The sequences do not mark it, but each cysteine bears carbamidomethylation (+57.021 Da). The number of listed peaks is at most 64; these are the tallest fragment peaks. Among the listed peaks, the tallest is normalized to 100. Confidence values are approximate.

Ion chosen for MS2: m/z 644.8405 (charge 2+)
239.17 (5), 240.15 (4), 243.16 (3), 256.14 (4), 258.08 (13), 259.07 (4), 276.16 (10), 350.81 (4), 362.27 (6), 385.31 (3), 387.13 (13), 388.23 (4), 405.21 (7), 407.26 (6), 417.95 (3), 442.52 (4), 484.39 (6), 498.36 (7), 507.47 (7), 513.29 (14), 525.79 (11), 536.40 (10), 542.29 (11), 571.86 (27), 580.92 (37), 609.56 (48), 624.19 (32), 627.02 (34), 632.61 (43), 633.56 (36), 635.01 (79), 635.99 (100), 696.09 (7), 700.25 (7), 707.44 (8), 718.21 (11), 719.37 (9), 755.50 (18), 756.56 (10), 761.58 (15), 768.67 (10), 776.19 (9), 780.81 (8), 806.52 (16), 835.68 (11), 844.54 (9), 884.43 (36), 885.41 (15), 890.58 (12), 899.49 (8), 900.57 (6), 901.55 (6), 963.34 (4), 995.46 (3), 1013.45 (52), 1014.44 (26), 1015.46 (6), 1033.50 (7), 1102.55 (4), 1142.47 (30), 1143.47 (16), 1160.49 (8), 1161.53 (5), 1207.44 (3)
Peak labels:
ion	m/z
y2	276.16
y3	405.21
y6	776.19
y8	1033.50
b2	256.14
b3	385.31
b4	513.29
b6	755.50
b7	884.43
b8	1013.45
b9	1142.47
b9++	571.86
y2-H2O	258.08
y3-H2O	387.13
b2-NH3	239.17
b8-H2O	995.46
prec-H2O++	635.99
y3-H2O M+1	388.23
b6 M+1	756.56
b7 M+1	885.41
b8 M+1	1014.44
b9 M+1	1143.47
Peptide: VREKELEEEK
ID confidence: near certain, 99%
Theoretical neutral mass: 1287.6670 Da
Mass error: -0.5 ppm
Share of listed intensity explained: 43%
Cleavages seen: 7 of 9
Source protein: Interferon-induced GTP-binding protein Mx1 (MX1, P20591)
Protein positions: 545-554
Neutral mass: 1287.666 Da
Order not fixed by the main ion series: V1-R2, E5-L6

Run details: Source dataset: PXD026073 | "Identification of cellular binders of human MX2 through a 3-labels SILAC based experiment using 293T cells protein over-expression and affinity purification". Species of origin: Homo sapiens. Experimental condition: strain: 293T; material: cell lysate; extract: streptavidin affinity purification. The proteins had been digested by trypsin. Mass spectrometer: LTQ Orbitrap Velos. Fragment masses are of low resolution, good to about 0.5 m/z.